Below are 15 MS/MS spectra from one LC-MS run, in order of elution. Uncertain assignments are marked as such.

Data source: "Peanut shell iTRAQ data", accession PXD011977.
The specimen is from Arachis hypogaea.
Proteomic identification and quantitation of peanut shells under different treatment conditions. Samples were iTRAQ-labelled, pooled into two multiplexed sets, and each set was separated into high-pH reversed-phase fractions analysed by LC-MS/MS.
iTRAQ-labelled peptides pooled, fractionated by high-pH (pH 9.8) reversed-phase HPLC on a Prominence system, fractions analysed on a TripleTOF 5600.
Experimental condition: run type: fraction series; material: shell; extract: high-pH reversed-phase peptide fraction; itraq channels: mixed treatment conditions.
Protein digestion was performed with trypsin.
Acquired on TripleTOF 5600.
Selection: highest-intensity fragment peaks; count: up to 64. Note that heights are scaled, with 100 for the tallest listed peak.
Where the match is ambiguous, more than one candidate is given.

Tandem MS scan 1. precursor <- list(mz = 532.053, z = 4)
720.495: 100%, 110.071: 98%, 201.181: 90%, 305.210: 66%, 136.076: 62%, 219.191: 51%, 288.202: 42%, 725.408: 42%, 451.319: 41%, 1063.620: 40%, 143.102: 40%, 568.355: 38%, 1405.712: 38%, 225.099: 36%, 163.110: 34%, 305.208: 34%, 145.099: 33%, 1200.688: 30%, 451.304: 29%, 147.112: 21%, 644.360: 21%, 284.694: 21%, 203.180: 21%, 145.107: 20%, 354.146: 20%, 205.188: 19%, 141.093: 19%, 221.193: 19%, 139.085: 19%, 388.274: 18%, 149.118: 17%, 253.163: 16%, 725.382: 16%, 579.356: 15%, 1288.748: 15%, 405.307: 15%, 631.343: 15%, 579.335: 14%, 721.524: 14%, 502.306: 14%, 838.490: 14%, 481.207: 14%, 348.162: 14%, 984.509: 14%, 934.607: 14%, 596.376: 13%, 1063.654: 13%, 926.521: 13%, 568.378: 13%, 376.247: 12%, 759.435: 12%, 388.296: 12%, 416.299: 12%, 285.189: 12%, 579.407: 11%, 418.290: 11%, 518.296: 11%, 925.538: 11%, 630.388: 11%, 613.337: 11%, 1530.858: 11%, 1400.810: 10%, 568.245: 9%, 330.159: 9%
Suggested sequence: (itraq8)-KYELSHEVDLRK(itraq8) (45%); K(itraq8)YELSHEVDLRK(itraq8) (40%); something unlisted (15%)
The site of the modification is ambiguous.
Marked peaks for the leading candidate: imm H 110.071; imm Y 136.076; whole tag 305.210; int. ELS 330.159; a1 405.307; y1 451.319; int. HEVD 481.207; a2 568.378; b2-NH3 579.335; b2 596.376; y8^2 644.360; y3 720.495; b3 725.408; b4 838.490; b5 925.538; y5 934.607; y6 1063.654; y7 1200.688; y9 1400.810; b9 1405.712

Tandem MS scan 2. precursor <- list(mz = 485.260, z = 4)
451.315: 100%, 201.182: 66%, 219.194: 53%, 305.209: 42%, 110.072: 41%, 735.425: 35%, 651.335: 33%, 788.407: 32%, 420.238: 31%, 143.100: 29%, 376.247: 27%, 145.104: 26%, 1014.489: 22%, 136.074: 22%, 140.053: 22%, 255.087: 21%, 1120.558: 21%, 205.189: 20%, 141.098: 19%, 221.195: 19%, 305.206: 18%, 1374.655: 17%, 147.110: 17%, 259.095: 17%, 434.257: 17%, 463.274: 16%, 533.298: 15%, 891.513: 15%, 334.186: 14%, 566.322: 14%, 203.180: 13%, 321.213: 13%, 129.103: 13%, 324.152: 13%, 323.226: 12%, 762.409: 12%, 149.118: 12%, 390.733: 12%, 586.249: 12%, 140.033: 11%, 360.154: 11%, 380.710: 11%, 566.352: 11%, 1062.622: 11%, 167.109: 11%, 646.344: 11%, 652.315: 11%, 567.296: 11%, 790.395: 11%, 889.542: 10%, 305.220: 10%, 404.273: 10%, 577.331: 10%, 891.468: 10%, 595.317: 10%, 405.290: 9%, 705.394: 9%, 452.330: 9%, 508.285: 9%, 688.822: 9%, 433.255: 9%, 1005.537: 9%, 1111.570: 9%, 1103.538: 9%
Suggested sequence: (itraq8)-ASMGHPEPFDLK(itraq8) selected as M+1 (95%)
Marked peaks: imm H 110.072; whole tag 305.209; int. PEP 324.152; int. PFD 360.154; b1 376.247; y1 451.315; b2 463.274; a3 566.322; int. PEPFD 586.249; precursor^3 646.344; b4 651.335; b5 788.407; b7 1014.489; b8 1111.570

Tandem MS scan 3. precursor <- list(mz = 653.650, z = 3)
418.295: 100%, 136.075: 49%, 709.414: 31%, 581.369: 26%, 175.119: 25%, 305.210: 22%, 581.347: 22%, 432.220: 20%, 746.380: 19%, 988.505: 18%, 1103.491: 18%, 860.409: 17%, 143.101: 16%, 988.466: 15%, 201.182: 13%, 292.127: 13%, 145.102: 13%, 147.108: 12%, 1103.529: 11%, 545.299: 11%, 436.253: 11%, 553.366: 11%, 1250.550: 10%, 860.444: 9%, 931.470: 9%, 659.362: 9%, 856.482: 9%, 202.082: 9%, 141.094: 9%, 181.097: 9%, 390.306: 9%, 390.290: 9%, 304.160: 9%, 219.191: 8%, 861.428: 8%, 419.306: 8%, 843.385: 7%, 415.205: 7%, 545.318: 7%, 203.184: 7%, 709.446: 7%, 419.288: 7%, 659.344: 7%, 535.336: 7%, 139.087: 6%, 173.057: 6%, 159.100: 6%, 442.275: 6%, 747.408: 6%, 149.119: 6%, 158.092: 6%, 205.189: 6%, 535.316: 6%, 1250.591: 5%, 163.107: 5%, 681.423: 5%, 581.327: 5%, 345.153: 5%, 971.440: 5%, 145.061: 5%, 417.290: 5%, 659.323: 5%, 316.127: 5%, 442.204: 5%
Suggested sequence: (itraq8)-IYQFN(deam)GANSNIQER (98%)
Marked peaks: imm Y 136.075; int. N(deam)G-CO 145.061; y1-NH3 158.092; int. N(deam)G 173.057; y1 175.119; int. NS 202.082; int. YQ 292.127; y2 304.160; whole tag 305.210; int. NSN 316.127; a1 390.306; y3-NH3 415.205; b1 418.295; b1+i 419.306; y3 432.220; y4 545.299; a2 553.366; b2 581.369; y5 659.344; a3 681.423; b3 709.414; y6 746.380; y7-NH3 843.385; b4 856.482; y7 860.409; y8 931.470; y9-NH3 971.440; y9 988.466; y10 1103.491; y11 1250.591

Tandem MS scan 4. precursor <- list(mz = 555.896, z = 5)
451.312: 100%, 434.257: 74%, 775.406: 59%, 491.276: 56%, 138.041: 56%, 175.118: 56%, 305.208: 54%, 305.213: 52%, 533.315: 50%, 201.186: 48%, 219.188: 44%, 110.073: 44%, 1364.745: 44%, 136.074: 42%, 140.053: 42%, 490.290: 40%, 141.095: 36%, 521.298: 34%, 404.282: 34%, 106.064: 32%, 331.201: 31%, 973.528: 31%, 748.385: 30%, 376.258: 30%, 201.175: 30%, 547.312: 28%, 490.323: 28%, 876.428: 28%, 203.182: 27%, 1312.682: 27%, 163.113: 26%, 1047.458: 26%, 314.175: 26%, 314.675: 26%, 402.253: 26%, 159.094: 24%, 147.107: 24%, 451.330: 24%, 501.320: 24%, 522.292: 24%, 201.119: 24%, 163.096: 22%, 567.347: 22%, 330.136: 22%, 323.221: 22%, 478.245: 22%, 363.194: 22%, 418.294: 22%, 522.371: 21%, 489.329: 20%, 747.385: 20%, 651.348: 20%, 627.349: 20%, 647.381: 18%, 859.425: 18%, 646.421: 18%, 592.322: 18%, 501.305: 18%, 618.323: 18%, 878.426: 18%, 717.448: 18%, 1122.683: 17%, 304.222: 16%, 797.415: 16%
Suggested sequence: (itraq8)-AN(deam)HFPTPLEVSNK(itraq8)DDVAVGR (80%); something unlisted (20%)
Marked peaks: imm H 110.073; y1 175.118; whole tag 305.213; y3-NH3 314.175; b3^2 314.675; int. DDV 330.136; y3 331.201; b1 376.258; y4 402.253; b6-H2O^2 478.245; b2 491.276; y5 501.320; b8^2 592.322; b4 775.406; b6 973.528; b9 1312.682; y10 1364.745

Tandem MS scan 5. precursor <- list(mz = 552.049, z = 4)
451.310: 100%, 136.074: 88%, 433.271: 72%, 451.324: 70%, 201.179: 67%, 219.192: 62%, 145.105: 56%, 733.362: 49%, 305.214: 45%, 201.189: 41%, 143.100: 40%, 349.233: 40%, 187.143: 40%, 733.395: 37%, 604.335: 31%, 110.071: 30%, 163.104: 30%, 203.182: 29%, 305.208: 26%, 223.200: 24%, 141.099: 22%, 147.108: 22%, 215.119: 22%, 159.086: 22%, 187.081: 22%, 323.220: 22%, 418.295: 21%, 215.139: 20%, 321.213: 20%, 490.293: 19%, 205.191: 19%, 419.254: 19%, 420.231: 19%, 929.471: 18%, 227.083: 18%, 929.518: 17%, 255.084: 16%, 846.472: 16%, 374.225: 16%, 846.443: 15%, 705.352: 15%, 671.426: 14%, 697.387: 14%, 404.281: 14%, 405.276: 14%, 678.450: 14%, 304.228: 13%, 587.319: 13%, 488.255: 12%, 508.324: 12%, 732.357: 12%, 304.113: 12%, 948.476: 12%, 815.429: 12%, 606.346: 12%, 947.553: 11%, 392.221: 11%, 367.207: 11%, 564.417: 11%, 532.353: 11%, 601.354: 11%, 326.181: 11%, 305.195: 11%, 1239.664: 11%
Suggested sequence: (itraq8)-QGNEITISTDYNIK(itraq8) selected as M+1 (99%)
Marked peaks: imm Y 136.074; int. STD 304.113; whole tag 305.214; a1 405.276; b1 433.271; y1 451.324; b2 490.293; y2 564.417; b3-NH3 587.319; b3 604.335; y3 678.450; b4 733.362; b5 846.472; b6-H2O 929.518; y8-H2O 1239.664

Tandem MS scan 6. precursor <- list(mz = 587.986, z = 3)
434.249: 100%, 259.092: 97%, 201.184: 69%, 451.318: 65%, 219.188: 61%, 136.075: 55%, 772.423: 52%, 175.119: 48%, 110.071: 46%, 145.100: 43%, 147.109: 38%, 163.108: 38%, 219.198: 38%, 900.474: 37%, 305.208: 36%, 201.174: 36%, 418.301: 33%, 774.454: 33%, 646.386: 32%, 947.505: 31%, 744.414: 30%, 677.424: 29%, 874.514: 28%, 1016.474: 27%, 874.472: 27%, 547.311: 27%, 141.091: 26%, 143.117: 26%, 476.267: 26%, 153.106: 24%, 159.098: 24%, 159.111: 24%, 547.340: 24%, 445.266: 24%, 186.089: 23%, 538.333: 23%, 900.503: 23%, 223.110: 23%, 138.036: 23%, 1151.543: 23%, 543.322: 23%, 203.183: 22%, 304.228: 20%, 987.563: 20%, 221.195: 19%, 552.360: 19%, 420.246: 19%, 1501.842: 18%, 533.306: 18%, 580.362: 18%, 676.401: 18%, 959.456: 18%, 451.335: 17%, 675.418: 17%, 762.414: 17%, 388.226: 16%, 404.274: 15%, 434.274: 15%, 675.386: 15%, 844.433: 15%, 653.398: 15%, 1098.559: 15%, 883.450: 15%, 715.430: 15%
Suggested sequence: (itraq8)-ELQSVQGQLVAER selected as M+1 (99%)
Marked peaks: y1 175.119; whole tag 305.208; b1 434.249; b2 547.340; b3 675.386; b3+i 676.401; y6 715.430; b4-H2O 744.414; b4 762.414; y7 772.423; y8-NH3 883.450; y8 900.503

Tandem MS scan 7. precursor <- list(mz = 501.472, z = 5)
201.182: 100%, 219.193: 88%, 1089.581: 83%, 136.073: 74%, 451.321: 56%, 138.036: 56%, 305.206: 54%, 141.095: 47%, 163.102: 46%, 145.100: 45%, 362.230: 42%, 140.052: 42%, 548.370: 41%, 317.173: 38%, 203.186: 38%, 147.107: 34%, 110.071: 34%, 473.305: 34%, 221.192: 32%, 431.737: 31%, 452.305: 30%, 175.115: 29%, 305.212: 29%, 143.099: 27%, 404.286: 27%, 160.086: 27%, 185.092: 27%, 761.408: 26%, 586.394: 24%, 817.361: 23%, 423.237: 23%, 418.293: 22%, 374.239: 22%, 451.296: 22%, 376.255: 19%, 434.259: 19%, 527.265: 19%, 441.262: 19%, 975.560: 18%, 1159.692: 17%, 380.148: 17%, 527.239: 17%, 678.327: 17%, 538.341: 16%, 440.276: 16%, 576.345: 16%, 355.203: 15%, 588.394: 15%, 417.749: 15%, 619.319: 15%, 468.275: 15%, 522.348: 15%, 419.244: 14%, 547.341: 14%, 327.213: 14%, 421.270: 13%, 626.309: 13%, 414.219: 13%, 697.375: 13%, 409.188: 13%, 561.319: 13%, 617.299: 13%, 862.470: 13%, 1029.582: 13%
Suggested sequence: (itraq8)-RDGQTLNVLVTYDANSK(itraq8) selected as M+1 (75%); (itraq8)-RDGQTLNVLVTYDAN(deam)SK(itraq8) (10%); something unlisted (15%)
Either deamidation, or the instrument picked a heavier isotope.
Marked peaks for the leading candidate: imm Y 136.073; whole tag 305.212; b3^2 317.173; y4^2 362.230; int. TYD 380.148; b5-NH3^2 423.237; b5^2 431.737; y1 451.321; y2 538.341; b2 576.345; b4 761.408; b5 862.470; b6 975.560; b7 1089.581

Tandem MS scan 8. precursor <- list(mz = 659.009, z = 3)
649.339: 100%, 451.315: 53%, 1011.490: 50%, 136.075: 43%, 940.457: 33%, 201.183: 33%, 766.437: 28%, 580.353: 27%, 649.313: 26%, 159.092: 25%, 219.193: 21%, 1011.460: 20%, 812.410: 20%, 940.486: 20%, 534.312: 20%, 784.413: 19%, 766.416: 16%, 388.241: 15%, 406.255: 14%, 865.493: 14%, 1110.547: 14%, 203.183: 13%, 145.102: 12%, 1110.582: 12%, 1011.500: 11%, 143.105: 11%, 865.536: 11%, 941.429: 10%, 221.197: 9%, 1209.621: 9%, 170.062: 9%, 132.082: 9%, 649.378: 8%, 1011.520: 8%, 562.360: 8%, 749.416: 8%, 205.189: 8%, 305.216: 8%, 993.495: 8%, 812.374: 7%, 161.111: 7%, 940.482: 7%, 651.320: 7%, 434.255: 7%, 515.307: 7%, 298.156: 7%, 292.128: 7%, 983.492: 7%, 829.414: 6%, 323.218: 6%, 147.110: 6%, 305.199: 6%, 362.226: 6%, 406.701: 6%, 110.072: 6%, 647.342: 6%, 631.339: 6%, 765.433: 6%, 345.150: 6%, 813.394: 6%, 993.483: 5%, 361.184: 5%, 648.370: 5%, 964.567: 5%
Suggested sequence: (itraq8)-TQDYQAVVWEK(itraq8) (90%)
Marked peaks: imm Y 136.075; imm W 159.092; int. YQ 292.128; b1 406.255; y1 451.315; b2 534.312; y2 580.353; b3-H2O 631.339; b3 649.339; y3-NH3 749.416; y3 766.437; a4 784.413; b4 812.410; y4 865.493; b5 940.457; y5 964.567; a6 983.492; b6-H2O 993.495; b6 1011.500; b7 1110.582; b8 1209.621

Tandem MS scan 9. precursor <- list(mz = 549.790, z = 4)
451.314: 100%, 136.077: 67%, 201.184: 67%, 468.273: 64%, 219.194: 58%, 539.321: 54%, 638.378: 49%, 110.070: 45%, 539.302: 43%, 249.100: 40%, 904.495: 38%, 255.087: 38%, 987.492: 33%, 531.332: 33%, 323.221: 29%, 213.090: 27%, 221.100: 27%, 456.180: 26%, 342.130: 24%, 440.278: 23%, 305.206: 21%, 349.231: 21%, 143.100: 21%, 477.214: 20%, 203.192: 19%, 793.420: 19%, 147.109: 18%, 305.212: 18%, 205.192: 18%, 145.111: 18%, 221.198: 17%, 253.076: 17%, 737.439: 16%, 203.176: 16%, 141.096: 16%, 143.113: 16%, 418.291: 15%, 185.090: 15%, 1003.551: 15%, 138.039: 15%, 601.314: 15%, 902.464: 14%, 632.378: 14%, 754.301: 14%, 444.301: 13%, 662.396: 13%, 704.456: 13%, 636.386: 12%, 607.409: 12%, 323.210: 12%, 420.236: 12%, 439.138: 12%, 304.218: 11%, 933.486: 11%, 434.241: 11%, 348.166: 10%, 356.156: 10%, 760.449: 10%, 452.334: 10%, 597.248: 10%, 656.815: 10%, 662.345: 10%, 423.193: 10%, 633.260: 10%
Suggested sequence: (itraq8)-YAVVPDENVSGQTSGLVR selected as M+1 (85%); (itraq8)-YAVVPDEN(deam)VSGQTSGLVR (10%)
Either deamidation, or the instrument picked a heavier isotope.
Marked peaks for the leading candidate: imm Y 136.077; whole tag 305.212; int. PDE 342.130; a1 440.278; y4 444.301; int. PDEN 456.180; b1 468.273; y5 531.332; b2 539.321; y6 632.378; b3 638.378; b4 737.439; y7 760.449; y9 904.495; y10 1003.551

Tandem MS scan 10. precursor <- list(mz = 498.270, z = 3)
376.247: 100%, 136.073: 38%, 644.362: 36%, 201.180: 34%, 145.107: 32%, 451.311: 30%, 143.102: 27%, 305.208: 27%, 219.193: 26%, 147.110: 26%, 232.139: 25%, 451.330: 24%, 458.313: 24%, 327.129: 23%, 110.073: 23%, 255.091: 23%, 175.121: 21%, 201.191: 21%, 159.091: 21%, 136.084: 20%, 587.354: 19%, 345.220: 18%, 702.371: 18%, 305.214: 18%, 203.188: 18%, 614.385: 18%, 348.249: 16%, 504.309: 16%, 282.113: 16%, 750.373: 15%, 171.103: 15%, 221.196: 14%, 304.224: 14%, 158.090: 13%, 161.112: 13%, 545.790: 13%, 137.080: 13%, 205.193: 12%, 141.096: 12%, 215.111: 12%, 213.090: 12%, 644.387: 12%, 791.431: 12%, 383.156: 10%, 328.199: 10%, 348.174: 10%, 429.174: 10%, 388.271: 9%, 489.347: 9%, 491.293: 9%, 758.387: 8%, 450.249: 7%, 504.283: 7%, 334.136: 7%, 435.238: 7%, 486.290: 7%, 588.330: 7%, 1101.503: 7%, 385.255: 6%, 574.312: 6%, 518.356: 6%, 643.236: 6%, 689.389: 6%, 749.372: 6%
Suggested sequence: (itraq8)-APN(deam)NFGEIIGR (75%); (itraq8)-APNNFGEIIGR selected as M+1 (10%); (itraq8)-APNN(deam)FGEIIGR (5%)
Either deamidation, or the instrument picked a heavier isotope.
Marked peaks for the leading candidate: y1-NH3 158.090; y1 175.121; y2-NH3 215.111; y2 232.139; whole tag 305.214; int. PN(deam)N 327.129; y3-NH3 328.199; int. FGE 334.136; y3 345.220; a1 348.249; b1 376.247; y4 458.313; y5 587.354; b3 588.330; y6 644.362; b4 702.371; y7 791.431

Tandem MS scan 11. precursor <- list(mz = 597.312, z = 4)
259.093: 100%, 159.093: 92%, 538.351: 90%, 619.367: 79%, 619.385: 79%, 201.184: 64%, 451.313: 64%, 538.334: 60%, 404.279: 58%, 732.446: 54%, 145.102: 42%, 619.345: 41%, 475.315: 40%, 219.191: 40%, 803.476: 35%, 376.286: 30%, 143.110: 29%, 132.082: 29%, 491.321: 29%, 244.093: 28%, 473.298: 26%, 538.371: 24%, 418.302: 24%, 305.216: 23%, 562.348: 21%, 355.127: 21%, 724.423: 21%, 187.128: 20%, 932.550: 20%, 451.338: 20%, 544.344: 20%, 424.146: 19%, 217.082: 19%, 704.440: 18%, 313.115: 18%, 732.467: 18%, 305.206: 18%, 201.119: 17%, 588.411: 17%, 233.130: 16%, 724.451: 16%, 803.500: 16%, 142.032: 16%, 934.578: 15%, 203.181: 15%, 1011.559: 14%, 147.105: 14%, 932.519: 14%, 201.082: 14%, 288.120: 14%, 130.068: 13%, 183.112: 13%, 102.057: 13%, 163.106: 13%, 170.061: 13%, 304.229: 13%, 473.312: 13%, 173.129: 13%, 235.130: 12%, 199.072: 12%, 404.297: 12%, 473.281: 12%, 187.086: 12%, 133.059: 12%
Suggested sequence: (itraq8)-VSAGLAENQSLSEAWSK(itraq8) selected as M+1 (55%); (itraq8)-VSAGLAEN(deam)QSLSEAWSK(itraq8) (25%); (itraq8)-VSAGLAENQ(deam)SLSEAWSK(itraq8) (10%)
Marked peaks for the leading candidate: imm E 102.057; imm W 159.093; int. SEA 288.120; whole tag 305.216; a1 376.286; b1 404.279; y1 451.313; b2-H2O 473.298; b2 491.321; y2 538.351; b3-H2O 544.344; b3 562.348; b4 619.367; y3 724.423; b5 732.446; b6 803.500; b7 932.550; y6 1011.559

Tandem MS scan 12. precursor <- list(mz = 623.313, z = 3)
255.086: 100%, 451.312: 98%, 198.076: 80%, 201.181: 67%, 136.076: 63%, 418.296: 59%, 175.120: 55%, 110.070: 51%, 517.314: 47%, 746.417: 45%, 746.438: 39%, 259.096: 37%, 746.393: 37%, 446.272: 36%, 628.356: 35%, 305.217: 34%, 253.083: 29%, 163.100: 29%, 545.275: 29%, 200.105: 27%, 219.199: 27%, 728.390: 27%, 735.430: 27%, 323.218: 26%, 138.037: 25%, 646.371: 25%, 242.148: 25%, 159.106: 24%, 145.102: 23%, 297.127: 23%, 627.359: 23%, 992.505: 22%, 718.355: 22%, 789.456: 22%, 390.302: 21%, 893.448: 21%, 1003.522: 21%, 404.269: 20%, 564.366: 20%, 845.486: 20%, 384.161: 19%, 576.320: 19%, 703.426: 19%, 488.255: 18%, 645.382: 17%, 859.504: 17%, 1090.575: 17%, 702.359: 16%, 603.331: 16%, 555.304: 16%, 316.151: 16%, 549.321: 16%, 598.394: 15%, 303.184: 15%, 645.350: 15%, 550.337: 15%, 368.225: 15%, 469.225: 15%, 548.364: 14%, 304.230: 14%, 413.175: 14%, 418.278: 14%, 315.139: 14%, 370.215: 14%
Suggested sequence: IQQANYFGSLTQASAIR (99%)
Marked peaks: imm Y 136.076; y1 175.120; b2 242.148; b3 370.215; y4 446.272; y5 517.314; b5 555.304; y6-H2O 627.359; y6-NH3 628.356; y6 645.382; b6 718.355; y7-H2O 728.390; y7 746.417; y8 859.504

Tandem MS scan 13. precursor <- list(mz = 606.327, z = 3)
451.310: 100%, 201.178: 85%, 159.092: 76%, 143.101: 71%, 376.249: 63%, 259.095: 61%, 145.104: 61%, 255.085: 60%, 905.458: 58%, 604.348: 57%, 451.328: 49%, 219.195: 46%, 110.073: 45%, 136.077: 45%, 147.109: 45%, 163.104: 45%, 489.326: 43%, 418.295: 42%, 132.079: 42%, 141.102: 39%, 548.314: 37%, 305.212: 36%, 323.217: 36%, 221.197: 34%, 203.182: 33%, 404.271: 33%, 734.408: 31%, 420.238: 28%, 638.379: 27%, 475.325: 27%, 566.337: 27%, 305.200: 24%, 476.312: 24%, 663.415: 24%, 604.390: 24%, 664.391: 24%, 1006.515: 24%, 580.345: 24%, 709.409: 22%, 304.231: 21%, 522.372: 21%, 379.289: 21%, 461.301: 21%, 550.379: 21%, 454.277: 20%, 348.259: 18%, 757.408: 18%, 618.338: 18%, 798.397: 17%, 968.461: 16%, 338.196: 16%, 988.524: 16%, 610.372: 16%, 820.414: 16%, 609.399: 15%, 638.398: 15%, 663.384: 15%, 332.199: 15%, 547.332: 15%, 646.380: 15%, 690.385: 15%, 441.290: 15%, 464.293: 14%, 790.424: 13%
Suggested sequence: (itraq8)-AIDWDTFPDK(itraq8) selected as M+1 (99%)
Marked peaks: imm W 159.092; whole tag 305.212; y3^2 332.199; a1 348.259; b1 376.249; y1 451.310; b2 489.326; y2-H2O 548.314; y2 566.337; b3 604.348; y3-NH3 646.380; y3 663.384; y3+i 664.391; b4 790.424; b5 905.458; b6 1006.515

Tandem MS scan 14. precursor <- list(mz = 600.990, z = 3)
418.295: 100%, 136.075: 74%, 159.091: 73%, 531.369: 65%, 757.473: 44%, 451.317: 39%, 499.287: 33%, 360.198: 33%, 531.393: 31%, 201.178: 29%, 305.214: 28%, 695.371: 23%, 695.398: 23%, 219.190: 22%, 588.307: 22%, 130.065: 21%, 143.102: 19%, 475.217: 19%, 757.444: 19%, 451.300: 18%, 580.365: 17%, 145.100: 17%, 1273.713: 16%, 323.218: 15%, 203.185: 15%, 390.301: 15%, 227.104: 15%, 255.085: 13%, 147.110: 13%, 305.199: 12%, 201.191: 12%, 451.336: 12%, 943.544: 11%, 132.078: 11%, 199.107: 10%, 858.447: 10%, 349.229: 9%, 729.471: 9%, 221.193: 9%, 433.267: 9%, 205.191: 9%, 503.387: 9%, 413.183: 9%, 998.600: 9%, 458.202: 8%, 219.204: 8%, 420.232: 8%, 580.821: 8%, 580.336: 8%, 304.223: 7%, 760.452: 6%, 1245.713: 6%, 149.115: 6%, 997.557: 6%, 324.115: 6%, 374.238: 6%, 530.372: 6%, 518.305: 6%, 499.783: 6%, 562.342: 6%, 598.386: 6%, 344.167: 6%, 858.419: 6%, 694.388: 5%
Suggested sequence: (itraq8)-LLPEWYN(deam)EK(itraq8) (95%)
Marked peaks: imm Y 136.075; imm W 159.091; int. PE-CO 199.107; int. PE 227.104; whole tag 305.214; a1 390.301; int. PEW 413.183; b1 418.295; y1 451.317; a2 503.387; b2 531.369; y2-H2O 562.342; y2 580.365; y3 695.398; a4 729.471; b4 757.473; y4 858.447; b5 943.544

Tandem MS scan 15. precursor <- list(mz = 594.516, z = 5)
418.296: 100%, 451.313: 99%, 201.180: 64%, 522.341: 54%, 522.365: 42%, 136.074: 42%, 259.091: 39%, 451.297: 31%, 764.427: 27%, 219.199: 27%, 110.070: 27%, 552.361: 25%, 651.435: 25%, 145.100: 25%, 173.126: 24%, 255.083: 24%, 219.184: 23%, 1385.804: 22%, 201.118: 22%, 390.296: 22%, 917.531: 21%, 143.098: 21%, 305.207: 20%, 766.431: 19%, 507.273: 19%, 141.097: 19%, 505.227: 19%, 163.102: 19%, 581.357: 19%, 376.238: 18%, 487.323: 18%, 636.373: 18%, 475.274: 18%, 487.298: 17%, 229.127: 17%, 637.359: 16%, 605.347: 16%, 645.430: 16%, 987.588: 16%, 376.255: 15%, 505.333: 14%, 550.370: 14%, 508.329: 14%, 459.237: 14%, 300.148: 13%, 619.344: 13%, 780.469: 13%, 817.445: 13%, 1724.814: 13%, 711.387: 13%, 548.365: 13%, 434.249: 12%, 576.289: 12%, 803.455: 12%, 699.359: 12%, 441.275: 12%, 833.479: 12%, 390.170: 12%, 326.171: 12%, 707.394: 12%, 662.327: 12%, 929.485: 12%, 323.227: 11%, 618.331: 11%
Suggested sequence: (itraq8)-ISMAGLNTGNVGYVANAIHEVTK(itraq8) selected as M+1 (55%); (itraq8)-ISMAGLN(deam)TGNVGYVANAIHEVTK(itraq8) (30%); (itraq8)-ISMAGLNTGN(deam)VGYVANAIHEVTK(itraq8) (15%)
Either deamidation, or the instrument picked a heavier isotope.
Marked peaks for the leading candidate: imm H 110.070; imm Y 136.074; whole tag 305.207; a1 390.296; b1 418.296; y1 451.313; b2-H2O 487.323; b2 505.333; y2 552.361; b3 636.373; y3 651.435; b4 707.394; b5 764.427; y11-NH3^2 766.431; y4 780.469; y12^2 803.455; y5 917.531; y15-H2O^2 929.485; y10 1385.804